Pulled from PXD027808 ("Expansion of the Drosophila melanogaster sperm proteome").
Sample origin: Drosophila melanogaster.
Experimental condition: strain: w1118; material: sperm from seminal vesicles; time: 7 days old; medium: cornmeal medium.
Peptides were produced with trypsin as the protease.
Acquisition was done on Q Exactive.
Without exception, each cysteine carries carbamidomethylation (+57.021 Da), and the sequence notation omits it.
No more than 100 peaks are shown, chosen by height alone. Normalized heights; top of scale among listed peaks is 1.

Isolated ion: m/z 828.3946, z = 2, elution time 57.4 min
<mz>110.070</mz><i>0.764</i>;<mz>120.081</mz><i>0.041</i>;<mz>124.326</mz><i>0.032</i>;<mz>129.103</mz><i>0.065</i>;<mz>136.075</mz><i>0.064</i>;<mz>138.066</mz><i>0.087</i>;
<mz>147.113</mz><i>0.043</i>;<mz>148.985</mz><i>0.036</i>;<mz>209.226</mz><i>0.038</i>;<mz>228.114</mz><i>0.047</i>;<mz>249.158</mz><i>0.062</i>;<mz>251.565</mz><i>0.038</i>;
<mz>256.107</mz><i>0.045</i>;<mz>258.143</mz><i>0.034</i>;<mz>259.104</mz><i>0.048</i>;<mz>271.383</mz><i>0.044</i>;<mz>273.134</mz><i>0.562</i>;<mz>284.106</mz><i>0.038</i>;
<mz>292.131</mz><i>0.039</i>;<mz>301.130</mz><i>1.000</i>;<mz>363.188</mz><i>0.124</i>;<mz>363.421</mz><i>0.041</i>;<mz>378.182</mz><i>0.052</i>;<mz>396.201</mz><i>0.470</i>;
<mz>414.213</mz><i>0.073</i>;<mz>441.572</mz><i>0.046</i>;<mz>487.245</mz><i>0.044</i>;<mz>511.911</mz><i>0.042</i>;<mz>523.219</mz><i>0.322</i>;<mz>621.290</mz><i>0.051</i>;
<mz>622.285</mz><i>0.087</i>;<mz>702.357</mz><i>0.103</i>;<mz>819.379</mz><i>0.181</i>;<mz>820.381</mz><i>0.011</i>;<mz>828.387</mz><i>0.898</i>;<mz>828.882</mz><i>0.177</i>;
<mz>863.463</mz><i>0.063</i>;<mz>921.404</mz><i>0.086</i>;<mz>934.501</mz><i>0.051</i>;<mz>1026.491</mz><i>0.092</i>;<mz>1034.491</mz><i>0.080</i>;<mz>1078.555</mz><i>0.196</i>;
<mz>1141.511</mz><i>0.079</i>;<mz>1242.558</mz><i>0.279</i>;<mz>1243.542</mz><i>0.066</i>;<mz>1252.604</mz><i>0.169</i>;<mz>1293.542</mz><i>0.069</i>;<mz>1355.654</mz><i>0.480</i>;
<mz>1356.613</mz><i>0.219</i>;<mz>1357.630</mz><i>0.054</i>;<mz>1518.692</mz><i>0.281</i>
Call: HYLTDYQIVCSEK
How sure: 0.90
Calculated monoisotopic mass: 1654.7661 Da
Source protein: Male fertility factor kl3 (kl-3, A8Y5B7)
Location: 3091-3103
Ion assignments: 110.070 [H immonium], 129.103 [y1-18], 136.075 [Y immonium], 147.113 [y1], 258.143 [y2-18], 273.134 [a2], 292.131 [int. YQ], 301.130 [b2], 363.188 [y3], 396.201 [b3-18], 414.213 [b3], 523.219 [y4], 622.285 [y5], 819.379 [precursor-18^2+], 828.387 [precursor^2+], 828.882 [precursor^2+ isotope], 921.404 [b7], 1026.491 [y8], 1034.491 [b8], 1141.511 [y9], 1242.558 [y10], 1355.654 [y11], 1518.692 [y12]